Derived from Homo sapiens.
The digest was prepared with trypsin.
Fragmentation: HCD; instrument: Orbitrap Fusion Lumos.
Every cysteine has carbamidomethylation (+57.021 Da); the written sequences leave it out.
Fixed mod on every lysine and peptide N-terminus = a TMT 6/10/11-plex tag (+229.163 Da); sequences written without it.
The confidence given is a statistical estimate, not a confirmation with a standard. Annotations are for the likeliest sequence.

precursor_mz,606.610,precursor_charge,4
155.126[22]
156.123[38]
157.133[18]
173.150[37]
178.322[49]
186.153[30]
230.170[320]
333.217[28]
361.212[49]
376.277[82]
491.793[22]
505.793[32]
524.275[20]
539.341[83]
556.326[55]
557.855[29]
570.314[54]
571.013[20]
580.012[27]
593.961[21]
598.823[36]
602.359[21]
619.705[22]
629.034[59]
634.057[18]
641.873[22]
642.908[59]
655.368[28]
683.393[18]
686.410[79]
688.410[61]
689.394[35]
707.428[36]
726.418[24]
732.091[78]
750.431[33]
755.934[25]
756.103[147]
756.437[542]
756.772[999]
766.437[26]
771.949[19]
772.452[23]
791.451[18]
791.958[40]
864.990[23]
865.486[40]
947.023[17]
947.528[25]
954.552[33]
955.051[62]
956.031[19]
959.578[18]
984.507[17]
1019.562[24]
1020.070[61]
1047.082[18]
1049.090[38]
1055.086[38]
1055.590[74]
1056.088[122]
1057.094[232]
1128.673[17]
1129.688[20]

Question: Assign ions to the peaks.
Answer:
mz,ion
376.277,y1 +K
539.341,y2 +Y
686.410,y3 +F
557.855,y5(2+) +KA
642.908,y7(2+) +GL
707.428,y8(2+) +E
771.949,y9(2+) +E
634.057,y10(3+) +K
688.410,y11(3+) +Y
361.212,b1 +M
524.275,b2 +Y
505.793,b4(2+) +KE
570.314,b5(2+) +E
598.823,b6(2+) +G
655.368,b7(2+) +L
580.012,b9(3+) +KA
629.034,b10(3+) +F
683.393,b11(3+) +Y
333.217,a1
602.359,precursor-NH3(4+)
230.170,whole tag
772.452,y9(2+) isotope

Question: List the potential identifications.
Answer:
1. MYKEEGLKAFYK (very strong)

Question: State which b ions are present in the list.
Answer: b1, b2, b4, b5, b6, b7, b9, b10 and b11.

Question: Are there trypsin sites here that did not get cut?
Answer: Missed after K3 and K8; count 2.

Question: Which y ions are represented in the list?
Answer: y1, y2, y3, y5, y7, y8, y9, y10 and y11.

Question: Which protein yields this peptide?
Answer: Solute carrier family 25 member 3 (SLC25A3, Q00325), residues 207 to 218.